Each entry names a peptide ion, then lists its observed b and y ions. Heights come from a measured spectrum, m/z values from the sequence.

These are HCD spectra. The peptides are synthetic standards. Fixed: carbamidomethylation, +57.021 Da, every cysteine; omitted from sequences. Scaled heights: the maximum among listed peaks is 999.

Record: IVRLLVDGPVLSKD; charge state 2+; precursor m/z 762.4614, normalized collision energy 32
134.045 60 y1
213.160 40 b2
262.140 649 y2
349.172 739 y3
369.261 140 b3
405.266 20 b7²⁺
433.777 130 b8²⁺
462.256 350 y4
482.303 200 b9²⁺
531.837 100 b10²⁺
561.324 20 y5
595.429 150 b5
631.895 40 b12²⁺
656.385 20 y12²⁺
658.377 50 y6
694.497 190 b6
695.943 20 b13²⁺
705.919 20 y13²⁺
715.398 340 y7
809.524 999 b7
830.425 70 y8
866.546 569 b8
929.494 40 y9
963.599 30 b9
1042.578 20 y10
1062.667 679 b10
1155.662 30 y11
1175.751 529 b11
1262.783 350 b12
1311.763 20 y12

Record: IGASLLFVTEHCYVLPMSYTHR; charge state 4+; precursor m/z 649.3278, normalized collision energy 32
171.113 280 b2
175.119 100 y1
242.150 70 b3
312.178 60 y2
329.182 110 b4
332.164 20 y5²⁺
397.684 10 y6²⁺
413.226 90 y3
442.266 90 b5
446.211 480 y7²⁺
502.753 60 y8²⁺
555.350 30 b6
576.289 130 y4
663.321 390 y5
664.837 50 b12²⁺
702.419 20 b7
746.369 30 b13²⁺
782.363 50 y12²⁺
794.361 220 y6
795.903 30 b14²⁺
891.414 999 y7
897.409 70 y14²⁺
946.943 80 y15²⁺
1004.498 160 y8
1020.477 160 y16²⁺
1077.019 60 y17²⁺
1103.567 50 y9
1133.561 10 y18²⁺
1266.630 30 y10
1426.661 30 y11
1590.798 30 b14

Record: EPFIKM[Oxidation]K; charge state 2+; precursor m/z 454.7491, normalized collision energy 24
147.113 220 y1
227.103 60 b2
294.148 460 y2
341.701 539 y5²⁺
374.171 20 b3
390.228 919 y6²⁺
422.243 999 y3
487.255 10 b4
535.327 380 y4
615.350 20 b5
682.396 450 y5
762.385 190 b6
779.448 20 y6

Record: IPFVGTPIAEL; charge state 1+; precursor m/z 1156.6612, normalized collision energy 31
211.144 410 b2
332.182 110 y3
358.213 340 b3
457.281 250 b4
514.302 120 b5
542.318 999 y5
615.350 370 b6
643.366 160 y6
700.388 50 y7
712.403 130 b7
799.456 40 y8
825.487 150 b8
896.524 110 b9
1025.567 210 b10
1043.577 170 y10

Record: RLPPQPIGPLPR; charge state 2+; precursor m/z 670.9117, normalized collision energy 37
175.119 589 y1
270.192 330 b2
272.172 210 y2
345.208 50 b6²⁺
430.261 70 b8²⁺
487.793 70 y9²⁺
536.319 480 y10²⁺
539.330 120 y5
592.357 280 b5
749.467 400 y7
802.493 70 b7
859.515 270 b8
877.525 90 y8
974.578 320 y9
1069.652 210 b10
1071.631 999 y10
1184.715 300 y11

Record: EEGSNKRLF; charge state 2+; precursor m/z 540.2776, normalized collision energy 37
166.086 130 y1
259.092 80 b2
279.170 60 y2
339.208 60 y5²⁺
382.724 100 y6²⁺
401.196 70 b7²⁺
411.235 310 y7²⁺
435.271 230 y3
457.738 180 b8²⁺
475.756 100 y8²⁺
563.366 280 y4
677.409 300 y5
764.441 220 y6
821.463 999 y7
914.469 40 b8
950.505 100 y8

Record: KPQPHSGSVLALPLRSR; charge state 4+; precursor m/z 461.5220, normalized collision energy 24
294.666 312 b5²⁺
338.182 187 b6²⁺
366.693 62 b7²⁺
406.759 250 y7²⁺
410.209 125 b8²⁺
459.743 125 b9²⁺
463.301 687 y8²⁺
464.941 62 y13³⁺
497.291 187 y14³⁺
512.835 187 y9²⁺
516.285 125 b10²⁺
551.804 125 b11²⁺
556.351 250 y10²⁺
572.329 999 y16³⁺
584.862 437 y11²⁺
588.325 187 b5
628.389 624 y5
745.434 375 y14²⁺

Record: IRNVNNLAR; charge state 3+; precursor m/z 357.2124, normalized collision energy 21
175.119 170 y1
180.124 40 y3²⁺
192.621 10 b3²⁺
237.145 20 y4²⁺
242.156 30 b4²⁺
246.156 999 y2
270.192 50 b2
294.167 10 y5²⁺
299.177 110 b5²⁺
356.198 110 b6²⁺
359.240 430 y3
384.235 350 b3
412.741 20 b7²⁺
473.283 440 y4
478.773 80 y8²⁺
483.304 300 b4
587.326 130 y5
597.347 260 b5
711.390 330 b6

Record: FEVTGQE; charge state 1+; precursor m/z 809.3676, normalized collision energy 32
148.060 10 y1
276.119 170 y2
277.118 999 b2
333.140 130 y3
376.187 250 b3
434.188 210 y4
477.234 130 b4
533.257 70 y5
534.256 50 b5
662.299 30 y6

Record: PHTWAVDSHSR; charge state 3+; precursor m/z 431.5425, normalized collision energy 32
175.119 150 y1
200.109 260 y3²⁺
235.119 999 b2
243.625 470 y4²⁺
261.627 40 b4²⁺
262.151 360 y2
301.138 110 y5²⁺
336.167 80 b3
350.672 60 y6²⁺
386.191 50 y7²⁺
399.210 300 y3
479.230 80 y8²⁺
486.242 749 y4
522.246 80 b4
529.754 30 y9²⁺
593.283 250 b5
598.284 30 y10²⁺
601.269 979 y5
700.337 400 y6
771.374 619 y7
807.378 30 b7
957.454 140 y8
1058.501 60 y9

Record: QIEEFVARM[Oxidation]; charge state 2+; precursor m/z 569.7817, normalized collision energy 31
166.053 80 y1
242.150 270 b2
246.634 20 y4²⁺
320.168 50 y5²⁺
322.154 200 y2
371.193 70 b3
393.191 859 y3
487.259 60 b8²⁺
492.260 659 y4
500.235 30 b4
639.328 789 y5
647.304 20 b5
768.371 539 y6
897.413 999 y7
973.510 20 b8
1010.498 60 y8

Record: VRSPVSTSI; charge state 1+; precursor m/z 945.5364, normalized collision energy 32
256.177 500 b2
343.209 999 b3
539.330 270 b5
603.335 769 y6
690.367 450 y7
727.410 180 b7
814.442 549 b8
846.468 120 y8

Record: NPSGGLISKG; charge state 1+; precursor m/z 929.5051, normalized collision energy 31
204.134 150 y2
212.103 260 b2
404.250 260 y4
413.178 310 b5
526.262 999 b6
631.377 250 y7
639.346 569 b7
718.409 130 y8
726.378 240 b8
815.462 410 y9
854.473 160 b9